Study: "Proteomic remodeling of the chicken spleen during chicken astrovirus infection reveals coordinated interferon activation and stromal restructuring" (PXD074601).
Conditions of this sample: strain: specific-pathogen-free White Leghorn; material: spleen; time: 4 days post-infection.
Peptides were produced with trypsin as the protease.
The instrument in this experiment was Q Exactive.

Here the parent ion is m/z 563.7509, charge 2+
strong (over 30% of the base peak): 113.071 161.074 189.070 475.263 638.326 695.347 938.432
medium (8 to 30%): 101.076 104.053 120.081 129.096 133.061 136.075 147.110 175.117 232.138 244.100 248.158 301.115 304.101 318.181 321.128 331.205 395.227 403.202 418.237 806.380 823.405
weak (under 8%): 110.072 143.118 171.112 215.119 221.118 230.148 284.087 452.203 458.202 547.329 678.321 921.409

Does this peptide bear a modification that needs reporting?
Modifications to report: none.

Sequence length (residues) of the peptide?
Number of residues: 11.

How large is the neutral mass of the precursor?
1125.487 Da, i.e. (m/z − 1.00728) × 2.

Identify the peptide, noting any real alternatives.
GMDQGYGSVGR (prob. 99%)

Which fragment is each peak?
104.053 Imm-M | 136.075 Imm-Y | 161.074 a2 | 175.117 y1 | 189.070 b2 | 232.138 y2 | 301.115 int(DQG) | 304.101 b3 | 331.205 y3 | 403.202 y8-H2O²⁺ | 418.237 y4 | 475.263 y5 | 638.326 y6 | 678.321 y7-NH3 | 695.347 y7 | 806.380 y8-NH3 | 823.405 y8 | 921.409 y9-NH3 | 938.432 y9